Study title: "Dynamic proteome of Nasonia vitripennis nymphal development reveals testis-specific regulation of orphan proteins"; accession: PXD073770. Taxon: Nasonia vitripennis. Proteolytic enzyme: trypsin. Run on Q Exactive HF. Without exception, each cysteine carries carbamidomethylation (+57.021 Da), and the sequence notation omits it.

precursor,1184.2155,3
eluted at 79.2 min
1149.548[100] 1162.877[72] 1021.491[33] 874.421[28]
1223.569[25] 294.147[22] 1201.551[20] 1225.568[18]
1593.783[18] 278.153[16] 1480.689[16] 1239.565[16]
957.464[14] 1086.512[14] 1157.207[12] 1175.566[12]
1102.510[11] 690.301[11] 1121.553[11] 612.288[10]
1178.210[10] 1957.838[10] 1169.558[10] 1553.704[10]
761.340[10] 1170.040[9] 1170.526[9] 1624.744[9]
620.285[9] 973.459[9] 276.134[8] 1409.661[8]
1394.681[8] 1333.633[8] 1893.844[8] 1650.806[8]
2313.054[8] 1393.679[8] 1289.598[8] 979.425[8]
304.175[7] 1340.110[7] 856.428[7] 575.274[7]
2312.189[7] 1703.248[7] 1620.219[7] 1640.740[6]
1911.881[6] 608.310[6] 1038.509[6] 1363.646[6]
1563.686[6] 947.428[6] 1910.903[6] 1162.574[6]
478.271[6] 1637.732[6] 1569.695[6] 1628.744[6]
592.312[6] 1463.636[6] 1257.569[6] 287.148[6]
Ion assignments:
m/z 278.153: y2
m/z 478.271: y4
m/z 592.312: y5
m/z 856.428: y7
m/z 957.464: y8
m/z 1086.512: y9
m/z 1223.569: y10
m/z 612.288: y10^2
m/z 1393.679: y12
m/z 1553.704: y13
m/z 1624.744: y14
m/z 1957.838: y17
m/z 979.425: y17^2
m/z 1201.551: y21^2
m/z 304.175: b2
m/z 690.301: b5
m/z 761.340: b6
m/z 874.421: b7
m/z 1021.491: b8
m/z 1149.548: b9
m/z 575.274: b9^2
m/z 1333.633: b11
m/z 1480.689: b12
m/z 1593.783: b13
m/z 1650.806: b14
m/z 1893.844: y17-64
m/z 947.428: y17-64^2
m/z 287.148: b2-17
m/z 1121.553: a9
m/z 1162.877: prec-64^3
m/z 1178.210: prec-18^3
m/z 276.134: FQ internal
m/z 1394.681: y12 isotope
Proposed sequence: FRCPEALFQPSFLGM[Oxidation]EACGIHETTYNSIMK (prob. 95%)
Elemental formula: C156H236N40O47S4
Share of listed intensity explained: 67%
Protein match: Actin (100116604, K7J5G7)
Position in protein: 256-285
Protein's organism: Nasonia vitripennis
Precursor neutral mass: 3549.625 Da
Residues the ladder does not order: F1-R2, C3-E5, P10-S11, M15-E16, G19-I20, T24-Y25, S27-I28, M29-K30